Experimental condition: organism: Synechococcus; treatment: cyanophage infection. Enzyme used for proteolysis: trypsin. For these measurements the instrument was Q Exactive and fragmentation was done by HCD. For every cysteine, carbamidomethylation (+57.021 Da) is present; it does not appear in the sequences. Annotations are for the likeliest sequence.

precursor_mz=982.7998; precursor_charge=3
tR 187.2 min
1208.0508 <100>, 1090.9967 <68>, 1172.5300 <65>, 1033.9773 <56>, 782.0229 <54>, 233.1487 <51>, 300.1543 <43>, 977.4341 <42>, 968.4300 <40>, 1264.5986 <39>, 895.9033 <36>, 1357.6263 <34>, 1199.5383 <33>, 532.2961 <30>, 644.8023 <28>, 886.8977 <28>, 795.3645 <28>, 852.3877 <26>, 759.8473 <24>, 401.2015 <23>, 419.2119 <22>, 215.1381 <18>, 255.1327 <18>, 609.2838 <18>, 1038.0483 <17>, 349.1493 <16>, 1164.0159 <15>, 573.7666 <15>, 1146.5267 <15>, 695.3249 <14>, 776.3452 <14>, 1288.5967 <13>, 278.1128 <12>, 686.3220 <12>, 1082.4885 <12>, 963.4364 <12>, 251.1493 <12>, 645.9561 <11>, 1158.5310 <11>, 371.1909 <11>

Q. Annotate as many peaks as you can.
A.
233.1487: y2
419.2119: y4
532.2961: y5
251.1493: b2
1146.5267: b11
573.7666: b11++
609.2838: b12++
1288.5967: b13
644.8023: b13++
695.3249: b14++
759.8473: b15++
795.3645: b16++
852.3877: b17++
895.9033: b18++
977.4341: b19++
1033.9773: b20++
1090.9967: b21++
1172.5300: b22++
1208.0508: b23++
1264.5986: b24++
1357.6263: b26++
215.1381: y2-H2O
401.2015: y4-H2O
686.3220: b14-H2O++
886.8977: b18-H2O++
968.4300: b19-H2O++
1082.4885: b21-NH3++
1164.0159: b22-NH3++
278.1128: int NY
300.1543: int AIN(+0.98)
349.1493: int NYA
371.1909: int AIN(+0.98)A

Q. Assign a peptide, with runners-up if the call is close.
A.
#1 HIQSNHGLSGDAATEANSYINYAIN(+0.98)ALT (0.95)

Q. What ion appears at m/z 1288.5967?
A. m/z 1288.5967 is due to b13, that is, the first 13 residues (HIQSNHGLSGDAA), charge 1+.

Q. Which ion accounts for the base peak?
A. The ion observed at m/z 1208.0508 is b23++. It represents the first 23 residues (HIQSNHGLSGDAATEANSYINYA), charge 2+.